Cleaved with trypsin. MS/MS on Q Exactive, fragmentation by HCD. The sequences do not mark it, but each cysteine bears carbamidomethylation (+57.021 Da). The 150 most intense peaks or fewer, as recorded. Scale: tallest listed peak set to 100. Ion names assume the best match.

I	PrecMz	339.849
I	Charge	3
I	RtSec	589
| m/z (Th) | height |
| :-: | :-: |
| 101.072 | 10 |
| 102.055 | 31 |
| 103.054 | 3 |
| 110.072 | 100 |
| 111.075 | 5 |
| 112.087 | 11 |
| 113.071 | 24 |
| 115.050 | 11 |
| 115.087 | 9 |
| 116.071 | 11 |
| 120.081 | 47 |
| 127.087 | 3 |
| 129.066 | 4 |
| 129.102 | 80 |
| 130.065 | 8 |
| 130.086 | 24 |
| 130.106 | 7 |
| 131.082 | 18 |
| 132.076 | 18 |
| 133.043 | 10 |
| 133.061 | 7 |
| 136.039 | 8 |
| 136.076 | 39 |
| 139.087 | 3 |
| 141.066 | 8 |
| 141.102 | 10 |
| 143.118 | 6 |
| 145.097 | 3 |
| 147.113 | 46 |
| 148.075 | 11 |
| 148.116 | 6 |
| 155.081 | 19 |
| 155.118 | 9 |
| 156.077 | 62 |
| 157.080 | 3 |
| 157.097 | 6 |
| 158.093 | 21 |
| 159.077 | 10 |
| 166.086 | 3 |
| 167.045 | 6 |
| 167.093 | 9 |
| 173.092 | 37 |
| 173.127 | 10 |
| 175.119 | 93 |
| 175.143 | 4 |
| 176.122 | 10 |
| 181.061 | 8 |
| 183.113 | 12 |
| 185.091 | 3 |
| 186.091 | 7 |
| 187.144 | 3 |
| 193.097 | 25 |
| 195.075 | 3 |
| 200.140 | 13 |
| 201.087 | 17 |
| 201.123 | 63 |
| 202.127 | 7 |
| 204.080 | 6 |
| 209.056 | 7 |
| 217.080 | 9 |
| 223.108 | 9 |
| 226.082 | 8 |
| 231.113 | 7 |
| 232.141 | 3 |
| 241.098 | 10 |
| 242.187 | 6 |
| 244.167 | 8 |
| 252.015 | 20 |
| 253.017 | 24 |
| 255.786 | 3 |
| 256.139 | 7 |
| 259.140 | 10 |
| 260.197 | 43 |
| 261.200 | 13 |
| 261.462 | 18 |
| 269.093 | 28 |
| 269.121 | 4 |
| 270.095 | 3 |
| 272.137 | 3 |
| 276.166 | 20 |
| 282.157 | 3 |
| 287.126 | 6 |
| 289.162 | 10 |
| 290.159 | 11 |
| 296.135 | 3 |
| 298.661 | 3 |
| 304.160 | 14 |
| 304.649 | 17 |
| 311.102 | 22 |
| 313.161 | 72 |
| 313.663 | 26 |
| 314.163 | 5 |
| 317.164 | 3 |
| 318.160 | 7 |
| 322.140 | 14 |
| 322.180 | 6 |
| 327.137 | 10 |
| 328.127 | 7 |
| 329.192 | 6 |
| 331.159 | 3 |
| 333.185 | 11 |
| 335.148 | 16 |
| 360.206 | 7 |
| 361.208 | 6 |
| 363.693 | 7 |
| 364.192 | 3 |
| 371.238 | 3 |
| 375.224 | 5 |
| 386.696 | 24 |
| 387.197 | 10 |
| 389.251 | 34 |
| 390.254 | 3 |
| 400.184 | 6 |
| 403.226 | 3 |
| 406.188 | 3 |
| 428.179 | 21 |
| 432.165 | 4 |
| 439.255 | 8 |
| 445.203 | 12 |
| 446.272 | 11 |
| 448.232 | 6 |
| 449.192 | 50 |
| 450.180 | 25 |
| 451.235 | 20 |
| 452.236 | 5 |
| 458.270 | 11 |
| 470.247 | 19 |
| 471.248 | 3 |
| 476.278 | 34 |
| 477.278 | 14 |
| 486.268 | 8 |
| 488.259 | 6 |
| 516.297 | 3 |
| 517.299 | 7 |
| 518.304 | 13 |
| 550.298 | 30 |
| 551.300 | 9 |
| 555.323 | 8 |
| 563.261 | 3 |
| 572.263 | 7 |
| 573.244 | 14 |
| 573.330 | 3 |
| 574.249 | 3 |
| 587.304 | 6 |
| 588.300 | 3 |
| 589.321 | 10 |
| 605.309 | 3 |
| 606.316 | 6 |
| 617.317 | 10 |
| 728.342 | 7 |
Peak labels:
m/z 175.119: y1 +R
m/z 276.166: y2 +T
m/z 389.251: y3 +I
m/z 476.278: y4 +S
m/z 573.330: y5 +P
m/z 331.159: b3 +KSD
m/z 166.086: b3²⁺
m/z 445.203: b4 +N
m/z 223.108: b4²⁺
m/z 158.093: y1-NH3
m/z 259.140: y2-NH3
m/z 371.238: y3-H2O
m/z 458.270: y4-H2O
m/z 555.323: y5-H2O
m/z 428.179: b4-NH3
m/z 112.087: imm(R-NH3)
m/z 176.122: y1 M+1
m/z 390.254: y3 M+1
m/z 477.278: y4 M+1
Candidate peptides:
1. KSDNPSITR 0.90
Formula: C41H72N14O16
Calculated mass: 1016.5251 Da
Cleavages seen: 6 of 8